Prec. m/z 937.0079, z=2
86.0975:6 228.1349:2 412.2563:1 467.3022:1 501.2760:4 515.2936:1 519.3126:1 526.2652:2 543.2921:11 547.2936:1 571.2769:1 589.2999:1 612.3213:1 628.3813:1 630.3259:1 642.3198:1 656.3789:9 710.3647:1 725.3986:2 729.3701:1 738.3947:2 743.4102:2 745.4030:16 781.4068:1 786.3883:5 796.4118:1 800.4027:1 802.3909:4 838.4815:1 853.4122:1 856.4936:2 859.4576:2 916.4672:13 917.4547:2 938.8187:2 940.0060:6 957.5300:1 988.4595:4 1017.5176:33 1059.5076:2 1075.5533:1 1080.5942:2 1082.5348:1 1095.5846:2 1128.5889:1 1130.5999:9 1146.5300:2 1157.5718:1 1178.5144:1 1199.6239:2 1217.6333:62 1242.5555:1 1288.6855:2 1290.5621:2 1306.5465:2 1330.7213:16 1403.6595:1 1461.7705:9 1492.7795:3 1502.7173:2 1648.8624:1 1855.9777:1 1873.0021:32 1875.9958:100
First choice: LGIQMISITGNPESTLAK 70%; else LGIQMISLTGNPESTLAK 30%
Mass alone cannot separate the I and L versions.
Precursor neutral mass: 1872.001 Da
Ions assigned (top candidate): 1217.6333 (y12); 1017.5176 (y10); 1873.0021 (p); 1330.7213 (y13); 745.4030 (y7); 916.4672 (y9); 543.2921 (b5); 1130.5999 (y11); 1461.7705 (y14); 656.3789 (b6); 86.0975 (immonium L/I); 859.4576 (y8); 1199.6239 (y12-H2O); 725.3986 (b7-H2O); 856.4936 (b8); 526.2652 (b5-NH3); 743.4102 (b7); 412.2563 (b4); 628.3813 (a6); 838.4815 (b8-H2O); 519.3126 (y5); 957.5300 (b9); 1128.5889 (b11)
Likely also present: NMITGAAQM(+15.99)DGAILVC(+57.02)SAADGPM(+15.99)PQTR, 3+, precursor 936.76. Ions: 501.2760 (y4); 802.3909 (y7); 1306.5465 (y12); 1403.6595 (b14)

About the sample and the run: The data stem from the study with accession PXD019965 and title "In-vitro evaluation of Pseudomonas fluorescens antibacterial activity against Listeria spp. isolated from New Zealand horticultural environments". The material is from Pseudomonas fluorescens. Protein cleavage by trypsin. For these measurements the instrument was TripleTOF 6600.